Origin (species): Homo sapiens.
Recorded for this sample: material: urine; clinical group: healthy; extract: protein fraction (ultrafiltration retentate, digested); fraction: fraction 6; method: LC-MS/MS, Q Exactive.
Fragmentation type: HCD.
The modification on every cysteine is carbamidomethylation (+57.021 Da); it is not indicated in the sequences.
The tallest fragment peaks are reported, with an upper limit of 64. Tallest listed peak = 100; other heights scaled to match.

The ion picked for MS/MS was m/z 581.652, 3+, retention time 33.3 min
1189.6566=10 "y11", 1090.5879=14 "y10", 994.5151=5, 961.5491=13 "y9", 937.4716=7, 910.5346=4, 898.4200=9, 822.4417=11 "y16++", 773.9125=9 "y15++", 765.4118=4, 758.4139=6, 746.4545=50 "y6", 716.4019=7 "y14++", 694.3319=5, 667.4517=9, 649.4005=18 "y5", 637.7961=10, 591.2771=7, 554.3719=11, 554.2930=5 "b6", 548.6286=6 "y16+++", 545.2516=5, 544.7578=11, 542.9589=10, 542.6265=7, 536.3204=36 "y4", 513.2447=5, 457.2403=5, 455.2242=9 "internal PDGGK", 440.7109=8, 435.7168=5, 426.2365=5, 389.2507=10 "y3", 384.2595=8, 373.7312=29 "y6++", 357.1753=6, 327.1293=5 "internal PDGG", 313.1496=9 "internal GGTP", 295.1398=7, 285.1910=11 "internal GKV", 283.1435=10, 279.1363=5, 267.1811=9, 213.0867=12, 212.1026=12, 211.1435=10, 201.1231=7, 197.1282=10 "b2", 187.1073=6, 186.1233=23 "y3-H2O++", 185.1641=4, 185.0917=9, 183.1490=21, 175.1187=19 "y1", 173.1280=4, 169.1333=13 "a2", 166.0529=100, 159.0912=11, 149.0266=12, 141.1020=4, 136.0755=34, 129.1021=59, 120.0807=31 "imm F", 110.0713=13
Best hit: VPDGGKVEGGTPLFTLR [secure]
Molecular formula: C78H127N21O24
Monoisotopic mass: 1741.9363 Da
Intensity explained: 41%
Bonds covered: 11 of 16
Protein: Dihydrolipoyllysine-residue succinyltransferase component of 2-oxoglutarate dehydrogenase complex, mitochondrial (DLST, P36957)
Protein positions: 128-144
Species: Homo sapiens
Measured neutral mass: 1741.934 Da
Order not fixed by the main ion series: G4-K6, G9-T11, T15-L16